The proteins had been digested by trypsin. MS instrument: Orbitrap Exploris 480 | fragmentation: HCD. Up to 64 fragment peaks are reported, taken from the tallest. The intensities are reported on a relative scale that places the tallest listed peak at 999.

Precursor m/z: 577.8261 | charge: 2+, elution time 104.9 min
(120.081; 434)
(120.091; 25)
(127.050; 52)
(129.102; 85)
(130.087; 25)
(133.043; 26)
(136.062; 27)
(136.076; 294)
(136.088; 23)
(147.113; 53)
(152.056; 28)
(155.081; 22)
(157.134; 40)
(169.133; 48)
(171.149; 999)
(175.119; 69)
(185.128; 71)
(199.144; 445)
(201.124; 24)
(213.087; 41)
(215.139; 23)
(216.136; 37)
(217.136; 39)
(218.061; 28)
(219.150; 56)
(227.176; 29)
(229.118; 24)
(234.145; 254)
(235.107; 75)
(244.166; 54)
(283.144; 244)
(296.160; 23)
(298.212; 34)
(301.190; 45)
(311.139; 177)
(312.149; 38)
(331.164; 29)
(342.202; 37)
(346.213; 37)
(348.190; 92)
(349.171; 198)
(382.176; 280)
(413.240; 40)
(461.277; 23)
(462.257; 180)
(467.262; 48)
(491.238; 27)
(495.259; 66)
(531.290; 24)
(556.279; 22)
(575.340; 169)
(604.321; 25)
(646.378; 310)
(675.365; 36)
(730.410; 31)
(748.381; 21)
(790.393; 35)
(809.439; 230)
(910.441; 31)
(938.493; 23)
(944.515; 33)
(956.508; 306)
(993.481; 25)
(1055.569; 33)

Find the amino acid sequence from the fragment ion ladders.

The precursor m/z of 577.8261 at charge 2+ translates to a neutral mass of 1153.638 Da.

The y series is read from the C-terminus and starts from water plus a proton (19.018):
y1 147.113: +128.095 = K
y2 234.145: +87.032 = S
y3 349.171: +115.026 = D
y4 462.257: +113.086 = L/I
y5 575.340: +113.083 = L/I
y6 646.378: +71.038 = A
y7 809.439: +163.061 = Y
y8 956.508: +147.069 = F
y9 1055.569: +99.061 = V
Delta mass, final y ion to intact peptide (MH+): 99.08 = V

b series, read from the N-terminus, beginning at a proton (1.007):
b2 199.144: +198.137 = tentatively V + V
b3 346.213: +147.069 = F

So the match is VVFYALLDSK, and its mass works out to 1153.638 Da. These steps cannot tell L from I.

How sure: confident, 99%
Fragment ions:
120.081: F immonium
129.102: y1-18
130.087: y1-17
136.076: Y immonium
147.113: y1
157.134: int(AL-28)
171.149: a2
185.128: int(AL)
199.144: b2
201.124: int(LD-28)
216.136: y2-18
227.176: int(LL)
229.118: int(LD)
234.145: y2
235.107: int(YA)
283.144: int(FY-28)
298.212: int(ALL)
311.139: int(FY)
331.164: y3-18
342.202: int(LLD)
346.213: b3
348.190: int(YAL)
349.171: y3
382.176: int(FYA)
413.240: int(ALLD)
461.277: int(YALL)
462.257: y4
495.259: int(FYAL)
575.340: y5
646.378: y6
809.439: y7
938.493: y8-18
956.508: y8
1055.569: y9